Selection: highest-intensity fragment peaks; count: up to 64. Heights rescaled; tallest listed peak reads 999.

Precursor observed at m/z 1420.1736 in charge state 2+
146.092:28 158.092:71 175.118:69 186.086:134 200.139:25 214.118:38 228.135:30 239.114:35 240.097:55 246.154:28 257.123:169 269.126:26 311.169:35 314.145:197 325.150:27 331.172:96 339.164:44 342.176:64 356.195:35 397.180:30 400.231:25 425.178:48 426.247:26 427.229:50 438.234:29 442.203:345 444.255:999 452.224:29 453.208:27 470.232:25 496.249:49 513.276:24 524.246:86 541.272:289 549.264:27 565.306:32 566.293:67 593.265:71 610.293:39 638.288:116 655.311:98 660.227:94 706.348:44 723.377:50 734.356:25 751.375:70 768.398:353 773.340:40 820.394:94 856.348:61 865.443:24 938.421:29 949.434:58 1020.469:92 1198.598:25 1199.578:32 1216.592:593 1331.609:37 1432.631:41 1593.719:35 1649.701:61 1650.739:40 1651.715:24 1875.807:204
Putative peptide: [Carbamidomethyl]-GAQQVNLPVPEGC[Carbamidomethyl]TDPVAENFDPTAR
How sure: 0.70
Competing matches: another sequence or form (0.30)
Observed mass: 2838.333 Da
Marked peaks: 444.255 (y4) | 1216.592 (y11) | 768.398 (b7) | 442.203 (b4) | 541.272 (b5) | 1875.807 (y17) | 314.145 (b3) | 257.123 (internal QQ) | 186.086 (b2) | 638.288 (b6-NH3) | 655.311 (b6) | 660.227 (internal PEGC[Carbamidomethyl]TD) | 820.394 (y7) | 1020.469 (y9) | 524.246 (b5-NH3) | 158.092 (a2) | 751.375 (b7-NH3) | 175.118 (y1) | 342.176 (internal QVN) | 1649.701 (y15) | 949.434 (y8) | 427.229 (y4-NH3) | 425.178 (b4-NH3) | 706.348 (y6) | 214.118 (internal VN) | 1331.609 (y12) | 1199.578 (y22^2+) | 228.135 (internal QV) | 938.421 (y17^2+) | 246.154 (y2) | 426.247 (y4-H2O) | 470.232 (internal QQVN) | 200.139 (internal QV-CO) | 865.443 (b8) | 513.276 (a5)

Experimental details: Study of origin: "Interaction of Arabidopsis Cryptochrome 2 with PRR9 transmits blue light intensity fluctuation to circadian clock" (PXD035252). Sample from Arabidopsis thaliana. Sample details: genotype: PRR9:PRR9-GFP transgenic; material: seedlings; treatment: blue light 40 µmol m-2 s-1; time: 5 h blue light from ZT0 (ZT5); medium: MS medium with 3% sucrose; extract: GFP-Trap immunoprecipitation of PRR9-GFP, on-bead trypsin digest. Digestion of the proteins employed trypsin. The instrument in this experiment was Orbitrap Fusion Lumos; ions were fragmented by HCD.